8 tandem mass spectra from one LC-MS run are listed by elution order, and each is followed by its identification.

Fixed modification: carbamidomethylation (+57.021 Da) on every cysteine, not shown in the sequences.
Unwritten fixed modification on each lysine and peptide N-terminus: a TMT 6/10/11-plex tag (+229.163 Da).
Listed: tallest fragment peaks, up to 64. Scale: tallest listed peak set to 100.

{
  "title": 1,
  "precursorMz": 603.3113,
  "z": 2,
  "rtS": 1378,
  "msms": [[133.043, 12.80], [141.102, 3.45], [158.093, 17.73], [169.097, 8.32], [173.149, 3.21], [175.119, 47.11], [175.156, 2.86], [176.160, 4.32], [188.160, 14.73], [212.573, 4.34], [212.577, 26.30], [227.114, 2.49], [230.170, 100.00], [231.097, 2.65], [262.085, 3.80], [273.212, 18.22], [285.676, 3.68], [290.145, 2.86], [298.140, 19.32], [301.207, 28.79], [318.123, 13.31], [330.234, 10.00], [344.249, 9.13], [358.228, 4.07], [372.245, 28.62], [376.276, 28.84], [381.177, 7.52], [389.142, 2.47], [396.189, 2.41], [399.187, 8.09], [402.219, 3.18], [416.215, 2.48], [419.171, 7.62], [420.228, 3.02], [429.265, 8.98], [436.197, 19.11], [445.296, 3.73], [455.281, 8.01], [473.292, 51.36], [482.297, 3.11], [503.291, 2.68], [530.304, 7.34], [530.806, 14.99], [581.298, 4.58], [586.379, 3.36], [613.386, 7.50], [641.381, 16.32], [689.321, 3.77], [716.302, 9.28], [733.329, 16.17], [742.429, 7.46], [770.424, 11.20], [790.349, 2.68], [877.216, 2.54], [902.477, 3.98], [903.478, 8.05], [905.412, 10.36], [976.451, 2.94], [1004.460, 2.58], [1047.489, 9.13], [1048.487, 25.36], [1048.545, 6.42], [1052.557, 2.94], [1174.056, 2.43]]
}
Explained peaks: 133.043 (C(cam) immonium), 141.102 (PA-CO internal), 158.093 (y1-NH3), 169.097 (PA internal), 175.119 (y1), 230.170 (tag ion), 231.097 (ET internal), 262.085 (TC internal), 273.212 (a1), 298.140 (PAE internal), 301.207 (b1), 318.123 (y2-NH3), 344.249 (a2), 372.245 (b2), 399.187 (TPAE internal), 419.171 (y3-NH3), 436.197 (y3), 445.296 (a3), 455.281 (b3-H2O), 473.292 (b3), 613.386 (a5), 641.381 (b5), 716.302 (y6-NH3), 733.329 (y6), 742.429 (a6), 770.424 (b6), 905.412 (y8)
Hits:
#1 AATPAETCR 99%

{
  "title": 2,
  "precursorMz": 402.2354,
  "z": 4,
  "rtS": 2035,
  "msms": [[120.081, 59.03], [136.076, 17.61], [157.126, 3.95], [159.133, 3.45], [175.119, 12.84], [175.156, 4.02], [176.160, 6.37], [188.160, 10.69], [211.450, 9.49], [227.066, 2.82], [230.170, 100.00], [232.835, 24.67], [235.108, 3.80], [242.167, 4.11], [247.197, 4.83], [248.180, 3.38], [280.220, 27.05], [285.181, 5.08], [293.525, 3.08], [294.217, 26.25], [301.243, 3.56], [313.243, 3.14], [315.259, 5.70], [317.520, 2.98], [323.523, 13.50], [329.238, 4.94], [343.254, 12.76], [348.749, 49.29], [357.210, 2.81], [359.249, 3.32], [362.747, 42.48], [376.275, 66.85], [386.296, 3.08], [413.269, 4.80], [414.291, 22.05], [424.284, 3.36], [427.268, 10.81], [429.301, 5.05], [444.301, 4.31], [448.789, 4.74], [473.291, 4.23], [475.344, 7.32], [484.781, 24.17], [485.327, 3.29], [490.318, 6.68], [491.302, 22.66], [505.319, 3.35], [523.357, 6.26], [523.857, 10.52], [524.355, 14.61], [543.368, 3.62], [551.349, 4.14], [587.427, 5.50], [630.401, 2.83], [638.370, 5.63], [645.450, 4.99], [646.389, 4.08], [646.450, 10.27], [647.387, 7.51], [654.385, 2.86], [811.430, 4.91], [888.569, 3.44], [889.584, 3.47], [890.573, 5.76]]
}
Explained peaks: 120.081 (F immonium), 230.170 (tag ion), 242.167 (b2^3), 285.181 (b3^3), 294.217 (b1^2), 323.523 (b4^3), 359.249 (y1-NH3), 362.747 (b2^2), 376.275 (y1), 427.268 (b3^2), 473.291 (y2-H2O), 484.781 (b4^2), 491.302 (y2), 587.427 (b1), 638.370 (y3)
Hits:
#1 KHEDFDK 99%

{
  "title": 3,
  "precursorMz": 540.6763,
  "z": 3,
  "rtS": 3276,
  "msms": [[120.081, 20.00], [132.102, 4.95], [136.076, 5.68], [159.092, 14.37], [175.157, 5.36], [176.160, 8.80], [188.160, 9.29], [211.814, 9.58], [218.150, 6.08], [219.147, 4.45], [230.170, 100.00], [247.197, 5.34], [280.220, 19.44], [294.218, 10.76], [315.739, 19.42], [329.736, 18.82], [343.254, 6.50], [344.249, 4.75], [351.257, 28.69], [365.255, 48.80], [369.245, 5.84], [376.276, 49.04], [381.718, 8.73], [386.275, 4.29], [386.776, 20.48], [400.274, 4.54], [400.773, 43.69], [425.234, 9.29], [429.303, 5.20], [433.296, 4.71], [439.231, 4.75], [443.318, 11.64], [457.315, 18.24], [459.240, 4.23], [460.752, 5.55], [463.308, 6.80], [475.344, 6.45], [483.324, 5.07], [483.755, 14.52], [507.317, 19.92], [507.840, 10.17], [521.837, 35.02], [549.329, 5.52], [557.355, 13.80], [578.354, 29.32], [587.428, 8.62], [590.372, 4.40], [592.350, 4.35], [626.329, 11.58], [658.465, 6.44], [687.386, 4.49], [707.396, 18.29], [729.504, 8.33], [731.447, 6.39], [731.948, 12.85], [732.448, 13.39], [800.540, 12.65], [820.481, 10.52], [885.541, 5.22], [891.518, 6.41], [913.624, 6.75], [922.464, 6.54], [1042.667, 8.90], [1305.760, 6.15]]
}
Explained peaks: 230.170 (tag ion), 294.218 (b1^2), 329.736 (b2^2), 365.255 (b3^2), 376.276 (y1), 400.773 (b4^2), 457.315 (b5^2), 507.317 (y2), 521.837 (b6^2), 557.355 (b7^2), 578.354 (y3), 587.428 (b1), 658.465 (b2), 707.396 (y4), 729.504 (b3), 800.540 (b4), 820.481 (y5), 891.518 (y6), 913.624 (b5), 1042.667 (b6)
Hits:
#1 KAAALEAMK 99%

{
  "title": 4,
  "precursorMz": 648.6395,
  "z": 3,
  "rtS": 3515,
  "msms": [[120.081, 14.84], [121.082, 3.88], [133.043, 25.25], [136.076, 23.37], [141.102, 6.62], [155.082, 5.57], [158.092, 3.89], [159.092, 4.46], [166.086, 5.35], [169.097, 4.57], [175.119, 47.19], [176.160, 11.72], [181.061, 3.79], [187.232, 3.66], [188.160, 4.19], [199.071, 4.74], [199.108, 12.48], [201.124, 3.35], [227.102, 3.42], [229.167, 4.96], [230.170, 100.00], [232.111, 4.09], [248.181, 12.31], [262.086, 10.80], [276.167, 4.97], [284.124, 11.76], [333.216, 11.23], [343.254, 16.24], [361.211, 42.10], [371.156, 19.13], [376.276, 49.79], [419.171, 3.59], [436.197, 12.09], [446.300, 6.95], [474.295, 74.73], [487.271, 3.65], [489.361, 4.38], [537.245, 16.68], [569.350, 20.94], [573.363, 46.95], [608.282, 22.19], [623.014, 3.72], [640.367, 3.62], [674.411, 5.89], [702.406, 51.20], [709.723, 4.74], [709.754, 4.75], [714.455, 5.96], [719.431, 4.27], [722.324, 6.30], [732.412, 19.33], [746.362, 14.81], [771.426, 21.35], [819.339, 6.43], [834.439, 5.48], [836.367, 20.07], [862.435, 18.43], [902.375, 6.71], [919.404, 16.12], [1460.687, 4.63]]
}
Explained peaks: 133.043 (C(cam) immonium), 158.092 (y1-NH3), 175.119 (y1), 230.170 (tag ion), 262.086 (M(ox)N internal), 276.167 (y2), 333.216 (a1), 361.211 (b1), 419.171 (y3-NH3), 436.197 (y3), 446.300 (a2), 474.295 (b2), 537.245 (y4), 573.363 (b3), 608.282 (y5), 674.411 (a4), 702.406 (b4), 722.324 (y6), 819.339 (y7-NH3), 834.439 (a5), 836.367 (y7), 862.435 (b5), 919.404 (y8-CH4SO)
Hits:
#1 MIVECVM(ox)NNATCTR 99%

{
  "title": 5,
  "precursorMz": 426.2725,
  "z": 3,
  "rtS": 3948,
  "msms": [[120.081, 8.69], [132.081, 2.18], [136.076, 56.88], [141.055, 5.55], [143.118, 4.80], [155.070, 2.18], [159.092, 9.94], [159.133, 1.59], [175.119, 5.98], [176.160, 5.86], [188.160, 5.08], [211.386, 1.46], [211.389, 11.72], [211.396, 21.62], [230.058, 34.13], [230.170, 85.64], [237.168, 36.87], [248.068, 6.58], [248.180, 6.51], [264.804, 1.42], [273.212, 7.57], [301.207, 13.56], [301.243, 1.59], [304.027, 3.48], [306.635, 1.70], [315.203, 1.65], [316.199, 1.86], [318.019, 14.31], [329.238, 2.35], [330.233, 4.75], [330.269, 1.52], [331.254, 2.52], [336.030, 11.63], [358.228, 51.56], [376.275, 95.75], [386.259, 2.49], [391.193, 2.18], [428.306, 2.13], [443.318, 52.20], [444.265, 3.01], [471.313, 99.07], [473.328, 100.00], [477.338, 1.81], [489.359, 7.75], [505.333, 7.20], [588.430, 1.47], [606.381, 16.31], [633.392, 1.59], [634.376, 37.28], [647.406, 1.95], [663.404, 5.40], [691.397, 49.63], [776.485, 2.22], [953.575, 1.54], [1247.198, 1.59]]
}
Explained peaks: 136.076 (Y immonium), 230.170 (tag ion), 237.168 (y2^2), 273.212 (a1), 301.207 (b1), 330.233 (a2), 358.228 (b2), 376.275 (y1), 443.318 (a3), 471.313 (b3), 473.328 (y2), 606.381 (a4), 634.376 (b4), 663.404 (a5), 691.397 (b5)
Hits:
#1 AGLYGLPK 99%

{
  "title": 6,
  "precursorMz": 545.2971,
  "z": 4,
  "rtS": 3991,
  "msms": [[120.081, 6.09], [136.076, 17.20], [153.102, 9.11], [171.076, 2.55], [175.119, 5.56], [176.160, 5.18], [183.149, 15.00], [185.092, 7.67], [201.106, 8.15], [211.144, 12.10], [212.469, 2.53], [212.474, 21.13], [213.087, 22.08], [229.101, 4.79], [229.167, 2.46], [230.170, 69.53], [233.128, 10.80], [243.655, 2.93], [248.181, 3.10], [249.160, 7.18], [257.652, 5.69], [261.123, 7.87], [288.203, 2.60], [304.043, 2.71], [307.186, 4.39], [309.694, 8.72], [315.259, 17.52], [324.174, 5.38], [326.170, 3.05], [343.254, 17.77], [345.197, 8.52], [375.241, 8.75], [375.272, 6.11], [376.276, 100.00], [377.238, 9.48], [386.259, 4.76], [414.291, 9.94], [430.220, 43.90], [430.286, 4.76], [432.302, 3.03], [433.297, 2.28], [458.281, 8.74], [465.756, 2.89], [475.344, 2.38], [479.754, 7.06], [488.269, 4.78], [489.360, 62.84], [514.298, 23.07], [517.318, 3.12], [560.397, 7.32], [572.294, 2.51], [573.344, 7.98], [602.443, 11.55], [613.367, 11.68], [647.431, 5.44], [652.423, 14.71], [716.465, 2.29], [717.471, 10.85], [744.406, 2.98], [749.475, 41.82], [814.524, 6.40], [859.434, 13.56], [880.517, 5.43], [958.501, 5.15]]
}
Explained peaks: 120.081 (F immonium), 230.170 (tag ion), 257.652 (b2^2), 307.186 (b3^2), 376.276 (y1), 377.238 (b1), 430.220 (b5^2), 479.754 (b6^2), 489.360 (y2), 514.298 (b2), 560.397 (y3), 572.294 (b8^2), 613.367 (b3), 647.431 (y4), 744.406 (b4), 859.434 (b5), 958.501 (b6)
Hits:
#1 FHVMDVQGSTEASAIK 99%

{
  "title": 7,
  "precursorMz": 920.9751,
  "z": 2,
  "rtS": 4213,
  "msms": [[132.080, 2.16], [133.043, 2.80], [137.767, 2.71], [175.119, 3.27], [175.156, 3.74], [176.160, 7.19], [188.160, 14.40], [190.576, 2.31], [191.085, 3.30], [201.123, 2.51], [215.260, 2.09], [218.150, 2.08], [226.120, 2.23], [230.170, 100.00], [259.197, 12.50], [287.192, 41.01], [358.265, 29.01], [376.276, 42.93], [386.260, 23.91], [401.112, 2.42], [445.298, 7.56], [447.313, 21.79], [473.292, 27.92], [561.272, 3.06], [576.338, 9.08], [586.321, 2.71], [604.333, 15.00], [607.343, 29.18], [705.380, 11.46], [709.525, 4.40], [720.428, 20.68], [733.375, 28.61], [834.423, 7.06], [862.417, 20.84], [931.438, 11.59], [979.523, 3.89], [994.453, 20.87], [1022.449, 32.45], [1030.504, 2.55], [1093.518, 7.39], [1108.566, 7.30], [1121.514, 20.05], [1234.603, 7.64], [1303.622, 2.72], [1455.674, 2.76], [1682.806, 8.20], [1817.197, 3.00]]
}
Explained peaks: 133.043 (C(cam) immonium), 230.170 (tag ion), 259.197 (a1), 287.192 (b1), 358.265 (a2), 376.276 (y1), 386.260 (b2), 445.298 (a3), 447.313 (y2), 473.292 (b3), 576.338 (a4), 586.321 (b4-H2O), 604.333 (b4), 607.343 (y3), 705.380 (a5), 720.428 (y4), 733.375 (b5), 834.423 (a6), 862.417 (b6), 979.523 (y6), 994.453 (a7), 1022.449 (b7), 1093.518 (a8), 1108.566 (y7), 1121.514 (b8), 1234.603 (b9), 1455.674 (y10)
Hits:
#1 GVSMEECVLCAK 99%

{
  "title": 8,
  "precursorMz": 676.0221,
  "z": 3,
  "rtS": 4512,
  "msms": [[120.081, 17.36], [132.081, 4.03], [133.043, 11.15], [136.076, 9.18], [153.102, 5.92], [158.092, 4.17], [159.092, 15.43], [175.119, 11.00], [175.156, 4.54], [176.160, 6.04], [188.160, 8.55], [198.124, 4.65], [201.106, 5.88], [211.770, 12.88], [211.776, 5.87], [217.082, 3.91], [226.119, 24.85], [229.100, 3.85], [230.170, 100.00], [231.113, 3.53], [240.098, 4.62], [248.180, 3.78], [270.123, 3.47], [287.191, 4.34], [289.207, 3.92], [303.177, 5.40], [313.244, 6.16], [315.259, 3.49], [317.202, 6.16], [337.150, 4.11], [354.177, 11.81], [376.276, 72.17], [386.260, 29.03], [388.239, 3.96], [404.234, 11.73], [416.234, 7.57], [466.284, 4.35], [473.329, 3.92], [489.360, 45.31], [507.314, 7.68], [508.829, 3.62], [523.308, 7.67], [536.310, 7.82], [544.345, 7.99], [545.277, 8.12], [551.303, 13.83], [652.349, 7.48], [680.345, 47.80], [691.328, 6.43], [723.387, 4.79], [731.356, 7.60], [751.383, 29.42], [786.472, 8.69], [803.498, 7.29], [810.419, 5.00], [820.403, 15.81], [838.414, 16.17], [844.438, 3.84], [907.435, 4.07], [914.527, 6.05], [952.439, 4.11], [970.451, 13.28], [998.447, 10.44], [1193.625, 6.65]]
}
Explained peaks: 120.081 (F immonium), 133.043 (C(cam) immonium), 159.092 (W immonium), 198.124 (PQ-CO internal), 226.119 (PQ internal), 230.170 (tag ion), 289.207 (a1), 317.202 (b1), 354.177 (PQQ internal), 376.276 (y1), 404.234 (b2), 466.284 (y5^2), 489.360 (y2), 523.308 (a3), 551.303 (b3), 652.349 (a4), 680.345 (b4), 723.387 (a5), 751.383 (b5), 786.472 (y4-NH3), 803.498 (y4), 810.419 (a6), 820.403 (b6-H2O), 838.414 (b6), 914.527 (y5-NH3), 970.451 (a7), 998.447 (b7)
Hits:
#1 SSFEASCPQQWIK 99%

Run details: This one is from Mus musculus. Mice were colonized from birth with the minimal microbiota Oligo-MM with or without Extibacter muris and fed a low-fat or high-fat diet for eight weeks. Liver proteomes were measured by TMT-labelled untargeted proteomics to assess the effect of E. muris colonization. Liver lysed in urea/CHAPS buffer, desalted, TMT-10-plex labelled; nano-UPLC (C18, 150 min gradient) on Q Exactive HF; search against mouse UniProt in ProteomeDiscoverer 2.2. Sample conditions: material: liver. Cleaved with trypsin. Acquired on Q Exactive HF.